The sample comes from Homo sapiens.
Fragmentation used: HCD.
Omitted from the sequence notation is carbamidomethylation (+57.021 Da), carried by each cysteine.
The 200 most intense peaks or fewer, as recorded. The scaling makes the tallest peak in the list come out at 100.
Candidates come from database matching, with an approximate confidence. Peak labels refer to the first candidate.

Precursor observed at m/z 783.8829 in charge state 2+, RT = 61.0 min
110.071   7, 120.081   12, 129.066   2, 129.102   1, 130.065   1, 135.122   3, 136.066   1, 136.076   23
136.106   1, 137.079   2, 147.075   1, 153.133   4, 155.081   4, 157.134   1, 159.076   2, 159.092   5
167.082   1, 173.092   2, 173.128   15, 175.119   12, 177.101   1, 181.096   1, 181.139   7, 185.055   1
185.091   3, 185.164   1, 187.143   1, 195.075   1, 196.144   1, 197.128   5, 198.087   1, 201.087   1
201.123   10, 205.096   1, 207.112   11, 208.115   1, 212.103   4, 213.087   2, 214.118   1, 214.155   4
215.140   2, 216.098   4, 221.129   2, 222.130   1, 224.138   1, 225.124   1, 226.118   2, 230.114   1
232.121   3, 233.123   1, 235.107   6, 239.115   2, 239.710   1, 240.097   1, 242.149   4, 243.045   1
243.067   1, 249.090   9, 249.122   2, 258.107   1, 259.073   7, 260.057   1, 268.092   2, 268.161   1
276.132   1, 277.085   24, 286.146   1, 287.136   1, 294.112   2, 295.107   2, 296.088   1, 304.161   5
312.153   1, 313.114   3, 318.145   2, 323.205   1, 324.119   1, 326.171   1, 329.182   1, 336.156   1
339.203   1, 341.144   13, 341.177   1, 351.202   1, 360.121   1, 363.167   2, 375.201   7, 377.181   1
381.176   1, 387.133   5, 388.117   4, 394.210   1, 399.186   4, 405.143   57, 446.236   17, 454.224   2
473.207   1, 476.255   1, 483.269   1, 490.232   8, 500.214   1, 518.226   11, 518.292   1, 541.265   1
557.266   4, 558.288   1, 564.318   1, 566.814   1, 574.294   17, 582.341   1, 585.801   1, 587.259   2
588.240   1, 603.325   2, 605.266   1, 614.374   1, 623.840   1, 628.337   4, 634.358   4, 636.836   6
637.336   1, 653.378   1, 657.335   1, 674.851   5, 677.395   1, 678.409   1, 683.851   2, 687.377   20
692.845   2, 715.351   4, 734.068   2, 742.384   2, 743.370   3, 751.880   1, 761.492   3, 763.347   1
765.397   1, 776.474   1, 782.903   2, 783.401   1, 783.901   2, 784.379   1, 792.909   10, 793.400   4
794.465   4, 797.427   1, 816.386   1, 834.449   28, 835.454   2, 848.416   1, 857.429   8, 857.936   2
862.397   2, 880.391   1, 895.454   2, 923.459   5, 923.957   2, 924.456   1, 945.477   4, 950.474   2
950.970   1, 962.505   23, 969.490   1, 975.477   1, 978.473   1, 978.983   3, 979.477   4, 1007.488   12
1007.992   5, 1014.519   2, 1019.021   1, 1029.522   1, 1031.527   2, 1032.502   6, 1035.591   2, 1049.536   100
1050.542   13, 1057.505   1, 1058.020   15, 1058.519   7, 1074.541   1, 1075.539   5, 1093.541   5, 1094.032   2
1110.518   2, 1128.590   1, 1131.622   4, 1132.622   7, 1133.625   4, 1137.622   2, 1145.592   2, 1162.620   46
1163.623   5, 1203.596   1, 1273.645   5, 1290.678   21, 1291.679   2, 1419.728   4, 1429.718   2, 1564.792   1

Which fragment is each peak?
1049.536 = y9+, 405.143 = b3+, 1162.620 = y10+, 834.449 = y7+, 277.085 = b2+, 962.505 = y8+, 1290.678 = y11+, 687.377 = y6+, 574.294 = y5+, 446.236 = y4+, 173.128 = int IS-CO, 341.144 = b3-CH4SO+, 1050.542 = y9+ isotope, 120.081 = immonium F, 175.119 = y1+, 518.226 = b4+, 201.123 = int IS, 249.090 = a2+, 490.232 = a4+, 259.073 = b2-H2O+, 375.201 = y3+, 1032.502 = y9-NH3+, 636.836 = y11-H2O++, 1273.645 = y11-NH3+, 1163.623 = y10+ isotope, 304.161 = y2+, 387.133 = b3-H2O+, 214.155 = int QI-CO, 242.149 = int QI, 945.477 = y8-NH3+, 388.117 = b3-NH3+, 216.098 = int SQ, 1419.728 = y12+, 557.266 = y5-NH3+, 1031.527 = y9-H2O+, 835.454 = y7+ isotope, 1145.592 = y10-NH3+, 213.087 = b2-CH4SO+, 363.167 = int SQF, 1291.679 = y11+ isotope, 173.092 = int AE-CO, 258.107 = int EQ, 198.087 = int SQ-H2O, 751.880 = p-CH4SO++, 816.386 = b7-CH4SO+, 880.391 = b7+, 240.097 = int EQ-H2O, 230.114 = int EQ-CO, 500.214 = b4-H2O+, 329.182 = int QIS, 201.087 = int AE, 637.336 = y11-H2O++ isotope, 588.240 = b5-NH3+, 605.266 = b5+, 287.136 = y2-NH3+, 541.265 = b5-CH4SO+, 276.132 = int QF

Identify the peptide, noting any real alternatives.
* M[+15.9949]EQISQFLQAAER (99%)

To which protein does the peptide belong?
Transgelin-2 (TAGLN2, P37802), residues 90 to 102.

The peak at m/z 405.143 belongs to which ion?
The identity of the m/z 405.143 peak is b3+: the first 3 residues (MEQ), charge 1+.

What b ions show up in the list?
b2, b3, b4, b5 and b7.